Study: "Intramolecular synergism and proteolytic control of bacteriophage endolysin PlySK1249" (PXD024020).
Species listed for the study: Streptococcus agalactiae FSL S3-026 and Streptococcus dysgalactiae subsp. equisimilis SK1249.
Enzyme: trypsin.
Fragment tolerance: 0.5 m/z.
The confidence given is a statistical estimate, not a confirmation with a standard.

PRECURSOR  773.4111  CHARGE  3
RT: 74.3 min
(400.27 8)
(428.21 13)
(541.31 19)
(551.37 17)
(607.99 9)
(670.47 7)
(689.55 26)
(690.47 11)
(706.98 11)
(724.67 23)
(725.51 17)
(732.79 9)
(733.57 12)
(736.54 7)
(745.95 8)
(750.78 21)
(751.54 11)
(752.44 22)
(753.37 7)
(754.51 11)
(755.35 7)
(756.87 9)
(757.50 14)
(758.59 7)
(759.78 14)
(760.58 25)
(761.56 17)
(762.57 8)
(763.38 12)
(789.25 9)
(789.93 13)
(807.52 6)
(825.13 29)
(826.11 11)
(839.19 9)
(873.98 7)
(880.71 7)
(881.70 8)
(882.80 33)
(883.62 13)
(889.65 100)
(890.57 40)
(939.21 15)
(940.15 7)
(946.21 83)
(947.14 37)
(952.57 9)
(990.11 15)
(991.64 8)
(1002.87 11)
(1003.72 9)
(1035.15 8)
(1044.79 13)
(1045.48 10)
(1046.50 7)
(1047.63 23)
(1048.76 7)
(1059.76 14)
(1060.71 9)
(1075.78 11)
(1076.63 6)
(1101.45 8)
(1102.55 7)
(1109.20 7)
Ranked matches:
1) LSNLIEVTAYIPGIGHNLQEH - 99%
Bond coverage: 8 of 20
Observed mass: 2317.211 Da
Termini: one end was not made by the enzyme
Ions assigned: 1101.45 is y10, 551.37 is y10++, 607.99 is y11++, 689.55 is y12++, 825.13 is y15++, 889.65 is y16++, 946.21 is y17++, 1002.87 is y18++, 1059.76 is y19++, 706.98 is y19+++, 428.21 is b4, 541.31 is b5, 670.47 is b6, 752.44 is b7-NH3, 753.37 is b7-NH3 isotope, 1102.55 is y10 isotope